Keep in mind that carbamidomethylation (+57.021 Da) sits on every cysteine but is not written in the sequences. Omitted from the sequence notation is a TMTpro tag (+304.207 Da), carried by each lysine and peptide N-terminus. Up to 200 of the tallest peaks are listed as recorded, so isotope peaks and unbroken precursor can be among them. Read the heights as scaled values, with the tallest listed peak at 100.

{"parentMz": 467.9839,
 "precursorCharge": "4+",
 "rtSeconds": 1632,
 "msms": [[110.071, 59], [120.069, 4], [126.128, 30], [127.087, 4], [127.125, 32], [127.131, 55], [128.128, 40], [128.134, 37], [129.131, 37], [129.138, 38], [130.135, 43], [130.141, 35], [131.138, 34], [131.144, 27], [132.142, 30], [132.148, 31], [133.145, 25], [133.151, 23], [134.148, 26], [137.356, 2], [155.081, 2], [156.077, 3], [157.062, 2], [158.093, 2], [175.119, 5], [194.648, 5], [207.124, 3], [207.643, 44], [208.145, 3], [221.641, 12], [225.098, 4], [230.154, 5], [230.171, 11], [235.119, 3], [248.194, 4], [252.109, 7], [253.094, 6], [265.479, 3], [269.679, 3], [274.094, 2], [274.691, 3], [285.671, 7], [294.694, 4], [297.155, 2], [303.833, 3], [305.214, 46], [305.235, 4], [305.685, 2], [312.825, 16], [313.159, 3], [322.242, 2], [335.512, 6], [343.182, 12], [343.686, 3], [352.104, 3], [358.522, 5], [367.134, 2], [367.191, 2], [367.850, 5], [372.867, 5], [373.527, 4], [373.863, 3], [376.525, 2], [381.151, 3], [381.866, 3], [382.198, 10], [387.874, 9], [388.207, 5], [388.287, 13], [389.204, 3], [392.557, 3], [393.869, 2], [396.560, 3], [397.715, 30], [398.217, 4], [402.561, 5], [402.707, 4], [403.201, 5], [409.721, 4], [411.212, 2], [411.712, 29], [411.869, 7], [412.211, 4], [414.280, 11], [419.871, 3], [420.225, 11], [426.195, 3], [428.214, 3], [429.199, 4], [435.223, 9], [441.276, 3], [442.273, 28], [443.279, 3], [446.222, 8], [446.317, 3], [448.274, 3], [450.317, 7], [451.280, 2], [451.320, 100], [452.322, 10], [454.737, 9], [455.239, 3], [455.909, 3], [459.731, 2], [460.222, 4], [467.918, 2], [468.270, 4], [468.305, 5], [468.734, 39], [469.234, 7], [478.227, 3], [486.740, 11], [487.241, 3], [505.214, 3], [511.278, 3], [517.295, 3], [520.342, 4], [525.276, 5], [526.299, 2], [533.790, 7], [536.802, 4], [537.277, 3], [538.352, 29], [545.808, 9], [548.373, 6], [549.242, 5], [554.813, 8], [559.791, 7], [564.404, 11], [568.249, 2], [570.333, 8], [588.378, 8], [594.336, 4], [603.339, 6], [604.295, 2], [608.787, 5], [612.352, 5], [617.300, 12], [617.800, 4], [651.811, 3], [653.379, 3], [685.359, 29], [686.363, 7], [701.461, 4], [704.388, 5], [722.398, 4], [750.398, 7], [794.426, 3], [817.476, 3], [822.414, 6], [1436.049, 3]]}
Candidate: HQDHNLS[+79.9663]DSK - 0.99
Modifications: phosphorylation on S7
Theoretical neutral mass: 1867.9075 Da
Intensity explained: 66%
Bonds covered: 9 of 9
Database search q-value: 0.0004
Order not fixed by the main ion series: none
Fragment matches: 110.071 is imm(H), 126.128 is reporter ion, 127.125 is reporter ion, 127.131 is reporter ion, 128.128 is reporter ion, 128.134 is reporter ion, 129.131 is reporter ion, 129.138 is reporter ion, 130.135 is reporter ion, 130.141 is reporter ion, 131.138 is reporter ion, 131.144 is reporter ion, 132.142 is reporter ion, 132.148 is reporter ion, 133.145 is reporter ion, 133.151 is reporter ion, 134.148 is reporter ion, 221.641 is b1++, 225.098 is int. DH-CO, 252.109 is int. HN, 253.094 is int. DH, 269.679 is y2++, 285.671 is b2++, 305.214 is cleaved tag, 312.825 is b5+++, 313.159 is b5+++ isotope, 343.182 is b3++, 343.686 is b3++ isotope, 367.134 is int. DHN, 381.151 is int. QDH, 402.707 is b4-H2O++, 403.201 is b4-NH3++, 411.712 is b4++, 412.211 is b4++ isotope, 414.280 is a1, 442.273 is b1, 443.279 is b1 isotope, 451.320 is y1, 452.322 is y1 isotope, 459.731 is b5-H2O++, 460.222 is b5-NH3++, 520.342 is y2-H2O, 525.276 is b6++, 538.352 is y2, 559.791 is b7-H3PO4++, 570.333 is b2, 617.300 is b8-H3PO4++, 617.800 is b8-H3PO4++ isotope, 653.379 is y3, 685.359 is b3, 686.363 is b3 isotope, 722.398 is y4-H3PO4, 794.426 is a4, 822.414 is b4

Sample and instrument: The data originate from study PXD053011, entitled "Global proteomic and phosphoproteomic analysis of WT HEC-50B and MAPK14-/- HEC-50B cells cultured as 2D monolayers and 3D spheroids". The sample originates from Homo sapiens. Recorded for this sample: strain: HEC-50B; material: cells; time: 12 days culture; extract: phosphopeptides (Fe-NTA enrichment); mixed conditions: wild type and MAPK14 knockout, 2D monolayer and 3D spheroid; fraction: 2. Enzyme used for proteolysis: trypsin. Setup: Orbitrap Exploris 480, HCD.